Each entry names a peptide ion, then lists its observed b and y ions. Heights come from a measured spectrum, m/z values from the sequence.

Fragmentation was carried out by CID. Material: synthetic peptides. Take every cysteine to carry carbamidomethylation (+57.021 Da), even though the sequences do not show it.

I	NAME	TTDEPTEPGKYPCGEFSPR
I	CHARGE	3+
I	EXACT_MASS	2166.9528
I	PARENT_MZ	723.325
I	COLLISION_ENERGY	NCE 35
moz 318.130; rel_int 3; id b3+
moz 447.172; rel_int 10; id b4+
moz 475.213; rel_int 22; id y8++
moz 506.272; rel_int 2; id y4+
moz 528.746; rel_int 2; id b10++
moz 556.745; rel_int 4; id y9++
moz 610.278; rel_int 7; id b11++
moz 620.793; rel_int 6; id y10++
moz 635.315; rel_int 4; id y5+
moz 645.273; rel_int 3; id b6+
moz 649.303; rel_int 4; id y11++
moz 658.804; rel_int 2; id b12++
moz 692.336; rel_int 10; id y6+
moz 697.830; rel_int 81; id y12++
moz 738.819; rel_int 3; id b13++
moz 762.351; rel_int 4; id y13++
moz 774.315; rel_int 18; id b7+
moz 812.875; rel_int 3; id y14++
moz 831.851; rel_int 2; id b15++
moz 852.367; rel_int 7; id y7+
moz 861.401; rel_int 100; id y15++
moz 871.368; rel_int 3; id b8+
moz 905.385; rel_int 2; id b16++
moz 925.923; rel_int 7; id y16++
moz 948.901; rel_int 1; id b17++
moz 949.420; rel_int 12; id y8+
moz 983.436; rel_int 40; id y17++
moz 997.428; rel_int 2; id b18++
moz 1033.960; rel_int 1; id y18++
moz 1056.484; rel_int 2; id b10+
moz 1112.483; rel_int 2; id y9+
moz 1219.548; rel_int 5; id b11+

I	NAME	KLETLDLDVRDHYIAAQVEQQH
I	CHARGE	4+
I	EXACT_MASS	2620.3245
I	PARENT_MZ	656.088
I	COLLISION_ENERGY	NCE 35
moz 242.186; rel_int 4; id b2+
moz 271.122; rel_int 2; id y4++
moz 284.135; rel_int 3; id y2+
moz 320.656; rel_int 3; id y5++
moz 350.697; rel_int 1; id b6++
moz 371.229; rel_int 3; id b3+
moz 384.685; rel_int 3; id y6++
moz 395.228; rel_int 8; id b10+++
moz 412.194; rel_int 9; id y3+
moz 420.204; rel_int 6; id y7++
moz 455.723; rel_int 5; id y8++
moz 464.753; rel_int 5; id b8++
moz 472.277; rel_int 3; id b4+
moz 479.256; rel_int 5; id b12+++
moz 480.229; rel_int 1; id y12+++
moz 512.265; rel_int 4; id y9++
moz 514.287; rel_int 2; id b9++
moz 532.262; rel_int 2; id y13+++
moz 533.611; rel_int 43; id b13+++
moz 541.237; rel_int 49; id y4+
moz 565.285; rel_int 53; id y14+++
moz 571.305; rel_int 68; id b14+++
moz 585.361; rel_int 5; id b5+
moz 592.338; rel_int 7; id b10++
moz 593.796; rel_int 6; id y10++
moz 594.984; rel_int 96; id b15+++
moz 603.627; rel_int 4; id y15+++
moz 618.663; rel_int 100; id b16+++
moz 640.305; rel_int 65; id y5+
moz 641.322; rel_int 41; id y16+++
moz 649.851; rel_int 5; id b11++
moz 661.350; rel_int 26; id b17+++
moz 662.326; rel_int 9; id y11++
moz 679.664; rel_int 4; id y17+++
moz 694.372; rel_int 61; id b18+++
moz 700.388; rel_int 18; id b6+
moz 717.359; rel_int 3; id y18+++
moz 718.381; rel_int 41; id b12++
moz 719.839; rel_int 7; id y12++
moz 737.387; rel_int 36; id b19+++
moz 751.042; rel_int 22; id y19+++
moz 768.363; rel_int 16; id y6+
moz 780.073; rel_int 15; id b20+++
moz 794.056; rel_int 21; id y20+++
moz 797.890; rel_int 6; id y13++
moz 799.912; rel_int 50; id b13++
moz 813.472; rel_int 12; id b7+
moz 822.759; rel_int 16; id b21+++
moz 831.750; rel_int 43; id y21+++
moz 839.401; rel_int 23; id y7+
moz 847.424; rel_int 5; id y14++
moz 856.454; rel_int 36; id b14++
moz 891.973; rel_int 36; id b15++
moz 904.937; rel_int 5; id y15++
moz 910.438; rel_int 43; id y8+
moz 927.491; rel_int 42; id b16++
moz 928.499; rel_int 46; id b8+
moz 991.521; rel_int 35; id b17++
moz 1023.522; rel_int 4; id y9+
moz 1027.567; rel_int 3; id b9+
moz 1041.055; rel_int 5; id b18++
moz 1105.576; rel_int 5; id b19++
moz 1126.059; rel_int 2; id y19++
moz 1169.605; rel_int 2; id b20++

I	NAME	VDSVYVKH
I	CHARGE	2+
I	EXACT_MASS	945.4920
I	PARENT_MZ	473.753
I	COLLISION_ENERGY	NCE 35
moz 156.077; rel_int 38; id y1+
moz 215.103; rel_int 21; id b2+
moz 273.655; rel_int 2; id y4++
moz 284.172; rel_int 19; id y2+
moz 302.135; rel_int 9; id b3+
moz 323.190; rel_int 1; id y5++
moz 366.706; rel_int 100; id y6++
moz 383.240; rel_int 20; id y3+
moz 396.219; rel_int 6; id b7++
moz 401.203; rel_int 4; id b4+
moz 424.219; rel_int 25; id y7++
moz 546.303; rel_int 45; id y4+
moz 564.266; rel_int 7; id b5+
moz 645.372; rel_int 26; id y5+
moz 663.335; rel_int 11; id b6+
moz 732.404; rel_int 66; id y6+
moz 791.430; rel_int 13; id b7+
moz 847.431; rel_int 7; id y7+

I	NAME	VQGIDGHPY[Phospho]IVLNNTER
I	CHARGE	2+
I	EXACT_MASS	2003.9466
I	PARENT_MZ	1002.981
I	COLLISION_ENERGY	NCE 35
moz 398.240; rel_int 1; id b4+
moz 405.209; rel_int 2; id y3+
moz 513.267; rel_int 7; id b5+
moz 519.252; rel_int 4; id y4+
moz 570.288; rel_int 1; id b6+
moz 580.760; rel_int 1; id b10++
moz 633.295; rel_int 11; id y5+
moz 649.811; rel_int 7; id y10++
moz 686.837; rel_int 2; id b12++
moz 707.347; rel_int 46; id b7+
moz 718.340; rel_int 5; id y11++
moz 743.858; rel_int 1; id b13++
moz 746.379; rel_int 26; id y6+
moz 804.400; rel_int 20; id b8+
moz 845.448; rel_int 12; id y7+
moz 851.403; rel_int 1; id b15++
moz 860.906; rel_int 3; id y14++
moz 889.417; rel_int 38; id y15++
moz 958.532; rel_int 8; id y8+
moz 1047.430; rel_int 3; id b9+
moz 1160.514; rel_int 6; id b10+
moz 1201.561; rel_int 9; id y9+
moz 1259.582; rel_int 8; id b11+
moz 1298.614; rel_int 100; id y10+
moz 1372.666; rel_int 6; id b12+
moz 1435.673; rel_int 4; id y11+
moz 1486.709; rel_int 3; id b13+
moz 1492.694; rel_int 17; id y12+
moz 1600.752; rel_int 1; id b14+
moz 1607.721; rel_int 4; id y13+
moz 1830.842; rel_int 3; id b16+

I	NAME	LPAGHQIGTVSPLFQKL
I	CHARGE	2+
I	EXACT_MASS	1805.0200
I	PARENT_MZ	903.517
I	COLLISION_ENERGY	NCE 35
moz 476.262; rel_int 14; id b5+
moz 535.324; rel_int 14; id y4+
moz 604.320; rel_int 29; id b6+
moz 636.359; rel_int 7; id b13++
moz 717.404; rel_int 36; id b7+
moz 734.420; rel_int 14; id y13++
moz 745.461; rel_int 50; id y6+
moz 762.930; rel_int 29; id y14++
moz 774.426; rel_int 36; id b8+
moz 798.449; rel_int 14; id y15++
moz 832.493; rel_int 50; id y7+
moz 837.970; rel_int 100; id b16++
moz 846.975; rel_int 50; id y16++
moz 875.473; rel_int 71; id b9+
moz 931.561; rel_int 7; id y8+
moz 974.542; rel_int 43; id b10+
moz 1032.609; rel_int 14; id y9+
moz 1061.574; rel_int 50; id b11+
moz 1089.630; rel_int 57; id y10+
moz 1202.714; rel_int 29; id y11+
moz 1271.711; rel_int 29; id b13+
moz 1330.773; rel_int 14; id y12+
moz 1418.779; rel_int 36; id b14+
moz 1546.838; rel_int 29; id b15+

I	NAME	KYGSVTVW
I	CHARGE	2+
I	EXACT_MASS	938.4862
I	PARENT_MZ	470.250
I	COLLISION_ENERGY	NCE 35
moz 205.097; rel_int 48; id y1+
moz 292.166; rel_int 2; id b2+
moz 304.166; rel_int 15; id y2+
moz 349.187; rel_int 1; id b3+
moz 368.205; rel_int 1; id b7++
moz 405.213; rel_int 5; id y3+
moz 436.219; rel_int 3; id b4+
moz 504.282; rel_int 2; id y4+
moz 535.287; rel_int 10; id b5+
moz 591.314; rel_int 1; id y5+
moz 636.335; rel_int 18; id b6+
moz 648.335; rel_int 2; id y6+
moz 735.404; rel_int 100; id b7+

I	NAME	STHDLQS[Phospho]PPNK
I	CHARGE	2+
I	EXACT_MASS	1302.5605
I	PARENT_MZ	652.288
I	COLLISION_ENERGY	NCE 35
moz 261.156; rel_int 2; id y2+
moz 311.633; rel_int 1; id y5++
moz 326.146; rel_int 7; id b3+
moz 341.661; rel_int 3; id b6++
moz 358.208; rel_int 5; id y3+
moz 425.161; rel_int 1; id b7++
moz 432.205; rel_int 2; id y7++
moz 441.173; rel_int 17; id b4+
moz 455.261; rel_int 100; id y4+
moz 489.718; rel_int 2; id y8++
moz 522.213; rel_int 2; id b9++
moz 554.257; rel_int 28; id b5+
moz 558.248; rel_int 86; id y9++
moz 579.235; rel_int 4; id b10++
moz 608.772; rel_int 7; id y10++
moz 622.260; rel_int 35; id y5+
moz 682.315; rel_int 22; id b6+
moz 750.318; rel_int 4; id y6+
moz 849.314; rel_int 7; id b7+
moz 863.402; rel_int 13; id y7+
moz 978.429; rel_int 19; id y8+
moz 1043.419; rel_int 1; id b9+
moz 1115.488; rel_int 2; id y9+
moz 1157.462; rel_int 5; id b10+